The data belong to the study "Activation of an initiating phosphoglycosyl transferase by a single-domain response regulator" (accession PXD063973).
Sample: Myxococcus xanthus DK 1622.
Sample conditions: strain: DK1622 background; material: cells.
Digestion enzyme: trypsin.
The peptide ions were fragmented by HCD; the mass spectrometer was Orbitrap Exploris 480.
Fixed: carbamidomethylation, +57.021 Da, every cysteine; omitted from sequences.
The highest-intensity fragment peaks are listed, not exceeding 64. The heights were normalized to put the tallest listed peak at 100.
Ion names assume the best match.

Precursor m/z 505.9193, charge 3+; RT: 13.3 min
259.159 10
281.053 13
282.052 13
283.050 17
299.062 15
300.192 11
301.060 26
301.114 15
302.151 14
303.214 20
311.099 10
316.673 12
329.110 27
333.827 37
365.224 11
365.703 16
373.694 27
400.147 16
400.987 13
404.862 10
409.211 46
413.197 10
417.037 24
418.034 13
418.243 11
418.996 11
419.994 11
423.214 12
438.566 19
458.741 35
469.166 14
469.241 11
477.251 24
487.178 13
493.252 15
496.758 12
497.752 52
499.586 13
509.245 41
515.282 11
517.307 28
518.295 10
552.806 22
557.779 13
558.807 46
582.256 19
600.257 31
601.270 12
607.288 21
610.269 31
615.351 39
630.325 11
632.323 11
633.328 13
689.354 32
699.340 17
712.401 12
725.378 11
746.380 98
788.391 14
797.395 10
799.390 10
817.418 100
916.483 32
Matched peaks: 303.214 y2 +RK, 418.243 y3 +D, 517.307 y4 +V, 259.159 y4++, 316.673 y5++ +D, 689.354 y6 +G, 746.380 y7 +G, 373.694 y7++, 817.418 y8 +A, 409.211 y8++, 916.483 y9 +V, 458.741 y9++, 515.282 y10++ +I, 558.807 y11++ +S, 438.566 y14+++ +S[Dehydrated]GA, 329.110 b4, 400.147 b5 +A, 487.178 b6 +S, 600.257 b7 +I, 699.340 b8 +V, 311.099 b4-H2O, 469.166 b6-H2O, 582.256 b7-H2O, 301.114 a4, 300.192 int(SIV)
ID: SDS[Dehydrated]GASIVAGGDVDRK (outside chance) or S[Dehydrated]DSGASIVAGGDVDRK (outside chance) or SD[Dehydrated]SGASIVAGGDVDRK (outside chance)
Protein: L-glutamate gamma-semialdehyde dehydrogenase (pruA, Q1CZZ5)
Protein's organism: Myxococcus xanthus